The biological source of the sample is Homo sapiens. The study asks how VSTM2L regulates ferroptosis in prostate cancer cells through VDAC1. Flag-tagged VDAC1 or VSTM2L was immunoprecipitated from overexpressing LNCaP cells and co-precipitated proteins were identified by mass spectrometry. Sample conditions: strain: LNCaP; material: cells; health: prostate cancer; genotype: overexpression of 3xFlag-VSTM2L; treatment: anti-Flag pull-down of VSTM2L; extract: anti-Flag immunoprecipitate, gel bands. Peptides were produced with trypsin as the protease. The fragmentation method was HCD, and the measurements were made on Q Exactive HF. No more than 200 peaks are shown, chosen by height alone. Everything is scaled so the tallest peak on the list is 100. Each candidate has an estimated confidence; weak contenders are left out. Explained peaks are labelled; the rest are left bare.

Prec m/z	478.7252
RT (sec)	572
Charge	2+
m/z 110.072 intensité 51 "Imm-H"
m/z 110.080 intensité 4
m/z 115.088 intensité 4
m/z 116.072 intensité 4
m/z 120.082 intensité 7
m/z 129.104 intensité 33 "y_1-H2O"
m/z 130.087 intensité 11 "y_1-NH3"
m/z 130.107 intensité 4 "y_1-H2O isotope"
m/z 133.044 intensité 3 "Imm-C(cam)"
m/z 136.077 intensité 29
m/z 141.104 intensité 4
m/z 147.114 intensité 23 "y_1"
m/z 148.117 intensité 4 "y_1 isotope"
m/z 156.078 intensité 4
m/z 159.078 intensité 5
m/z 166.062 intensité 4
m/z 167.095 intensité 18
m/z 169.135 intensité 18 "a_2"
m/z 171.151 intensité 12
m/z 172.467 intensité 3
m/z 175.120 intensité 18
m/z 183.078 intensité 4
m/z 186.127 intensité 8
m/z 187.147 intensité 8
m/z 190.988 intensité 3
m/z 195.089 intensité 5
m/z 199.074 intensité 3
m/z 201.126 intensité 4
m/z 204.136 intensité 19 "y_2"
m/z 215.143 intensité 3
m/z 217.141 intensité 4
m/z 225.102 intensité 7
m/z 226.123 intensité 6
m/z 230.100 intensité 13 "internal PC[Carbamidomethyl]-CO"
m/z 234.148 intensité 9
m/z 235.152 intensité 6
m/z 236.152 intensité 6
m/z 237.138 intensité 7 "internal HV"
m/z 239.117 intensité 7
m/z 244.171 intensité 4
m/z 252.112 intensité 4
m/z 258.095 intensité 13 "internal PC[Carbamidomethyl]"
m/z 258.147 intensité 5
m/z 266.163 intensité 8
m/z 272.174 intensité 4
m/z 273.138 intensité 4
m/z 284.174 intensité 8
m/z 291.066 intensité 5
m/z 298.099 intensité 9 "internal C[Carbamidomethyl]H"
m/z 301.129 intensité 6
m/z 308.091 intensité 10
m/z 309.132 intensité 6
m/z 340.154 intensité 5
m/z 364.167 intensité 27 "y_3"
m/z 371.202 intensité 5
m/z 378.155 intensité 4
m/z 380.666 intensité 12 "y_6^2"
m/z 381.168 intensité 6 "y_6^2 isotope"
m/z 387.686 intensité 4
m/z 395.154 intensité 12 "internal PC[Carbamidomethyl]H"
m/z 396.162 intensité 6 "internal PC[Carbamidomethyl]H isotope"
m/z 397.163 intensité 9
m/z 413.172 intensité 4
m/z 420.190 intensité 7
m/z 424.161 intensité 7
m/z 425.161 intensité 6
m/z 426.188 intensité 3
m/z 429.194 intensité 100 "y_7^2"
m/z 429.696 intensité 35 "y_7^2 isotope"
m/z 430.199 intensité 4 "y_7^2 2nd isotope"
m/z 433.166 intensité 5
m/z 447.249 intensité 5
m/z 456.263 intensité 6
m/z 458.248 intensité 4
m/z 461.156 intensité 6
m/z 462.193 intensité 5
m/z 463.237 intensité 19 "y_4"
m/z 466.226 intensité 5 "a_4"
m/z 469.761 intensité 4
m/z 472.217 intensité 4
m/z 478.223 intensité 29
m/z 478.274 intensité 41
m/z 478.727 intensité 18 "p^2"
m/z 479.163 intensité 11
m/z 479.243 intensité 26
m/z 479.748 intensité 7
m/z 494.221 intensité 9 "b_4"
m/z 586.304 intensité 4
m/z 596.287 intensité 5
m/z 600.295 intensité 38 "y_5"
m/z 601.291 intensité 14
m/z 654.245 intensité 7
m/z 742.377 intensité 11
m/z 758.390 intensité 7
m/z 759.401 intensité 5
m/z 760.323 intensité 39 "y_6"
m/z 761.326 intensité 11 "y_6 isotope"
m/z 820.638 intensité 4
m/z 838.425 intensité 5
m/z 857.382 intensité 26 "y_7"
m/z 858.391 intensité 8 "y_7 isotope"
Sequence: VPC[Carbamidomethyl]HVC[Carbamidomethyl]GK, high, 99%
Formula: C39H65N13O11S2 | Precursor error: -1.0 ppm | Share of listed intensity explained: 52% | Cleavages seen: 7 of 7 | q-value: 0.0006 | Organism: Homo sapiens | Stretches of unproven order: none